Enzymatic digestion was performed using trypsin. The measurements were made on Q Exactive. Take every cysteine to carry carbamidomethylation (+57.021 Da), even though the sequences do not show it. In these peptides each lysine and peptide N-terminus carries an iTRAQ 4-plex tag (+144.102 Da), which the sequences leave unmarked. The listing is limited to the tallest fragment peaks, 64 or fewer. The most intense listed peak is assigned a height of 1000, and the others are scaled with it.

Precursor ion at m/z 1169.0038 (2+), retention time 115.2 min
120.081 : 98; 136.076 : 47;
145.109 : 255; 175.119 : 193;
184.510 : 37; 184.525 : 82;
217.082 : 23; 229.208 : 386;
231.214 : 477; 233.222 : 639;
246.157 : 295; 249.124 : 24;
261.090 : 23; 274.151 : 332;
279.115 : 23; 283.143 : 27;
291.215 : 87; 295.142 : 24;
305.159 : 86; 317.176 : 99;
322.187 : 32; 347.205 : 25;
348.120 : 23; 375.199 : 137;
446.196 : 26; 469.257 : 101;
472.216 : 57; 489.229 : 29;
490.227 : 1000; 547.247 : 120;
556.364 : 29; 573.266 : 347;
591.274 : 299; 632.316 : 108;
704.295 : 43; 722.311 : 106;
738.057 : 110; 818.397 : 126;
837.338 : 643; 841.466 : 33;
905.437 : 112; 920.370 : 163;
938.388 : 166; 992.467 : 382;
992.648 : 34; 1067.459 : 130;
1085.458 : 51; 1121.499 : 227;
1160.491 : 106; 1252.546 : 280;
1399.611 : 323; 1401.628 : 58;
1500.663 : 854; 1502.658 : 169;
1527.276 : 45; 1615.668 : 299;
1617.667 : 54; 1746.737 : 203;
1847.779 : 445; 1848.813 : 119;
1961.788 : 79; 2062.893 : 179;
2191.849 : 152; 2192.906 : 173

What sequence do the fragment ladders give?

Given a precursor m/z of 1169.0038 and a charge of 2+, the neutral mass equals 2335.993 Da.

y ions in order from the C-terminus, measured from water plus a proton (19.018):
y1 175.119: +156.101 = R
y2 322.187: +147.068 = F
y3 469.257: +147.070 = F
y4 632.316: +163.059 = Y
y5 818.397: +186.081 = W
y6 905.437: +87.040 = S
y7 992.467: +87.030 = S
y8 1121.499: +129.032 = E
y9 1252.546: +131.047 = M
y10 1399.611: +147.065 = F
y11 1500.663: +101.052 = T
y13 1746.737: +246.074 = a gap (could be D + M, in either order)
y14 1847.779: +101.042 = T
Gap between the last y ion and the whole peptide (MH+): 489.22 = a gap that this step does not resolve

b ladder as read from the N-terminus, with a proton (1.007) as the base:
b1 274.151: +273.144 = E with the terminal +144.10
b2 375.199: +101.048 = T
b3 490.227: +115.028 = D
b4 591.274: +101.047 = T
b5 722.311: +131.037 = M
b6 837.338: +115.027 = D
b7 938.388: +101.050 = T
b8 1085.458: +147.070 = F

For the matched peptide, ETDTMDTFMESSWYFFR, the calculated mass is 2335.989 Da.

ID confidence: confident
Fragment ions: F immonium = 120.081; Y immonium = 136.076; whole tag = 145.109; y1+ = 175.119; int TD = 217.082; a1+ = 246.157; int TF = 249.124; int ME = 261.090; b1+ = 274.151; int FM = 279.115; int FF = 295.142; y2-NH3+ = 305.159; y2+ = 322.187; a2+ = 347.205; int DTM = 348.120; b2+ = 375.199; y3+ = 469.257; b3-H2O+ = 472.216; b3+ = 490.227; b4-H2O+ = 573.266; b4+ = 591.274; y4+ = 632.316; b5-H2O+ = 704.295; b5+ = 722.311; y5+ = 818.397; b6+ = 837.338; y6+ = 905.437; b7-H2O+ = 920.370; b7+ = 938.388; y7+ = 992.467; b8-H2O+ = 1067.459; b8+ = 1085.458; y8+ = 1121.499; prec-NH3++ = 1160.491; y9+ = 1252.546; y10+ = 1399.611; y11+ = 1500.663; y12+ = 1615.668; y13+ = 1746.737; y14+ = 1847.779